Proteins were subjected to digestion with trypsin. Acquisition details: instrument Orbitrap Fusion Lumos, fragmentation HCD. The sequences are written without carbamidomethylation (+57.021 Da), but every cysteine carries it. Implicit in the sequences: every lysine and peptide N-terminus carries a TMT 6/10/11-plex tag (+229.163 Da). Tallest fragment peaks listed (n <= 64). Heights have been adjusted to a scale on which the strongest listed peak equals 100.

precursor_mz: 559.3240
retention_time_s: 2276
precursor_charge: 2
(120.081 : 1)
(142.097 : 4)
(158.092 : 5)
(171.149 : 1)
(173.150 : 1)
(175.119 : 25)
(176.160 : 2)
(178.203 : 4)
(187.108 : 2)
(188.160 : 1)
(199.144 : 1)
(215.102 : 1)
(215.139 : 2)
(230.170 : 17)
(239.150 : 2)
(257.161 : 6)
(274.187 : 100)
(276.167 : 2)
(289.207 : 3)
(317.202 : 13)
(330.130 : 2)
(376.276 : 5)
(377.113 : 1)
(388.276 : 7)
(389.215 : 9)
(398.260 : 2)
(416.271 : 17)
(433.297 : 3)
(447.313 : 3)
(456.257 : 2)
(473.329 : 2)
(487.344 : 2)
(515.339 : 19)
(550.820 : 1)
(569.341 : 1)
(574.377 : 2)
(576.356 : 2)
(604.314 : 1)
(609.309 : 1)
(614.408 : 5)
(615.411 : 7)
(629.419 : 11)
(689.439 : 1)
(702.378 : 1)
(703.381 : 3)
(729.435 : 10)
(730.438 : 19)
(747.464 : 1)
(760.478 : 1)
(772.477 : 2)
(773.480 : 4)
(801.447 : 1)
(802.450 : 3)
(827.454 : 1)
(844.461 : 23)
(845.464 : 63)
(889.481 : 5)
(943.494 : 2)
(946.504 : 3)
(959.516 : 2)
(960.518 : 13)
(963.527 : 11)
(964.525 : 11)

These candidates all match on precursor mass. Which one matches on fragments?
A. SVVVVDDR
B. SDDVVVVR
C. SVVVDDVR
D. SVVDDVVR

C fits best. For the b and y ions, the match counts are 7 for A, 5 for B, 11 for C and 8 for D.

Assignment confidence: 0.99
Assignments:
158.09 y1-NH3
171.15 internal VV-CO
175.12 y1
187.11 internal VD-CO
199.14 internal VV
215.10 internal VD
230.17 whole tag
257.16 y2-NH3
274.19 y2
289.21 a1
317.20 b1
330.13 internal VDD
388.28 a2
389.22 y3
398.26 b2-H2O
416.27 b2
487.34 a3
515.34 b3
614.41 b4
702.38 y6
729.44 b5
801.45 y7
844.46 b6